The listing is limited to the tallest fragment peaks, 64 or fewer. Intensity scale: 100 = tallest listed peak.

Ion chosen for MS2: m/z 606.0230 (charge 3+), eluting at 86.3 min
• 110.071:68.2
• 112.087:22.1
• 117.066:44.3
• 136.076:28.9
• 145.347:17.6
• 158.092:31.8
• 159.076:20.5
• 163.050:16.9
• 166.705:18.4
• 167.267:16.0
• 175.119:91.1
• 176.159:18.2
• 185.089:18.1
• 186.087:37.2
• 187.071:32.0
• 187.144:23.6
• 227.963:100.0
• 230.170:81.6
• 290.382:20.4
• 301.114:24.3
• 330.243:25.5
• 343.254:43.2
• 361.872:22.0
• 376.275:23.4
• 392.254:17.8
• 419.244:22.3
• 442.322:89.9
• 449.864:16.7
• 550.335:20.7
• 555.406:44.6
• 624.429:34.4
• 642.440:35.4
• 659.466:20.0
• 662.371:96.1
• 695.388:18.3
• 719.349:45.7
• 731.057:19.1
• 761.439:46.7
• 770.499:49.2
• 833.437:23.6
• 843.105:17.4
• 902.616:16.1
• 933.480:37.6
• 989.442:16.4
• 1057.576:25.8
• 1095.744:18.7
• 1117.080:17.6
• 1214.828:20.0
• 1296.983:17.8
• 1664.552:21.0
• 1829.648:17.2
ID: (+229.16)-LVLSQITLNGEIMR
ID confidence: very strong, 99%
PTMs: a TMT 6/10/11-plex tag on the N-terminus | Mass error: -1.1 ppm | Share of listed intensity explained: 39% | Backbone bonds with an ion: 9 of 13 | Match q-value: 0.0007 | Precursor neutral mass: 1815.047 Da
Annotation:
• 110.071:68.2 "unassigned"
• 112.087:22.1 "R-NH3 immonium"
• 117.066:44.3 "unassigned"
• 136.076:28.9 "unassigned"
• 145.347:17.6 "unassigned"
• 158.092:31.8 "y1-NH3"
• 159.076:20.5 "unassigned"
• 163.050:16.9 "unassigned"
• 166.705:18.4 "unassigned"
• 167.267:16.0 "unassigned"
• 175.119:91.1 "y1"
• 176.159:18.2 "unassigned"
• 185.089:18.1 "unassigned"
• 186.087:37.2 "unassigned"
• 187.071:32.0 "unassigned"
• 187.144:23.6 "unassigned"
• 227.963:100.0 "unassigned"
• 230.170:81.6 "cleaved tag"
• 290.382:20.4 "unassigned"
• 301.114:24.3 "int NGE"
• 330.243:25.5 "unassigned"
• 343.254:43.2 "b1"
• 361.872:22.0 "unassigned"
• 376.275:23.4 "unassigned"
• 392.254:17.8 "unassigned"
• 419.244:22.3 "y3"
• 442.322:89.9 "b2"
• 449.864:16.7 "unassigned"
• 550.335:20.7 "unassigned"
• 555.406:44.6 "b3"
• 624.429:34.4 "b4-H2O"
• 642.440:35.4 "b4"
• 659.466:20.0 "unassigned"
• 662.371:96.1 "unassigned"
• 695.388:18.3 "unassigned"
• 719.349:45.7 "y6"
• 731.057:19.1 "unassigned"
• 761.439:46.7 "unassigned"
• 770.499:49.2 "b5"
• 833.437:23.6 "unassigned"
• 843.105:17.4 "unassigned"
• 902.616:16.1 "unassigned"
• 933.480:37.6 "y8"
• 989.442:16.4 "unassigned"
• 1057.576:25.8 "unassigned"
• 1095.744:18.7 "unassigned"
• 1117.080:17.6 "unassigned"
• 1214.828:20.0 "unassigned"
• 1296.983:17.8 "unassigned"
• 1664.552:21.0 "unassigned"
• 1829.648:17.2 "unassigned"

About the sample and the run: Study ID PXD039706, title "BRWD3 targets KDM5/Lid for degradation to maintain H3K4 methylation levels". The origin of the sample is Drosophila melanogaster. Experimental condition: material: embryos; time: 18-24 h after egg laying; extract: anti-HA immunoprecipitation; mixed conditions: BRWD3-HA IP and Oregon-R control IP, 3 replicates each. Digest: trypsin. Instrument: Orbitrap Fusion (fragmentation by HCD).